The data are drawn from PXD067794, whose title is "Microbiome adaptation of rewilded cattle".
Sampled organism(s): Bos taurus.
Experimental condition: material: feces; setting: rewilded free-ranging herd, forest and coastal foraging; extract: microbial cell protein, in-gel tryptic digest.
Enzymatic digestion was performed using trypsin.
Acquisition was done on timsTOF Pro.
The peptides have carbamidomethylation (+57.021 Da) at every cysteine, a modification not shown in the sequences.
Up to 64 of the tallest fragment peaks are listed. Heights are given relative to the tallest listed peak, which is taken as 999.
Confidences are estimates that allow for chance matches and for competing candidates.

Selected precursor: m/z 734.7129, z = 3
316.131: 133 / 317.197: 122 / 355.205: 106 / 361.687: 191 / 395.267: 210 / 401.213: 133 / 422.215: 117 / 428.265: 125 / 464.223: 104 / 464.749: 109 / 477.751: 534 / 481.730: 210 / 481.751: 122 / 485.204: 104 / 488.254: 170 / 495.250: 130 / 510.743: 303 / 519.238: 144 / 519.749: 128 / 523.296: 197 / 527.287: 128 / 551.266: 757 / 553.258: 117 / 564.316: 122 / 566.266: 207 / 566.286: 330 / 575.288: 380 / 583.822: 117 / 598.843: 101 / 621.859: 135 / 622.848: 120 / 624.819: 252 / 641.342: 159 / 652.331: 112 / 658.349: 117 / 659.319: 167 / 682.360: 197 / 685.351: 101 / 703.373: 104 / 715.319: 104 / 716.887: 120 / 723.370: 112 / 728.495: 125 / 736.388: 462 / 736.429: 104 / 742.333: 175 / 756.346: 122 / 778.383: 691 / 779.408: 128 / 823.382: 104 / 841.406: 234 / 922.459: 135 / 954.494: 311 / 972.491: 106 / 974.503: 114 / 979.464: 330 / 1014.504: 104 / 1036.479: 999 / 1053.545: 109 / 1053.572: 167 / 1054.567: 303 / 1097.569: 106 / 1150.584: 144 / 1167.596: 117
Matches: {"AKSYYEVLVLGGGSGGISM(ox)AAR": 0.99}
Theoretical neutral mass: 2201.1151 Da
Precursor error: +0.8 ppm
Matched intensity: 50%
Bond coverage: 12 of 21
Observed mass: 2201.117 Da
Cleavage: one end was not made by the enzyme
Peak annotations: 317.197 is y3 | 464.223 is y4 | 477.751 is b8(2+) | 481.730 is y11-NH3(2+) | 527.287 is b9(2+) | 551.266 is y5 | 566.286 is y13-H2O(2+) | 575.288 is y13(2+) | 583.822 is b10(2+) | 624.819 is y14(2+) | 742.333 is b6 | 778.383 is y8 | 823.382 is b7-H2O | 841.406 is b7 | 922.459 is y10 | 954.494 is b8 | 972.491 is y12-CH4SO | 979.464 is y11 | 1014.504 is b21(2+) | 1036.479 is y12 | 1053.572 is b9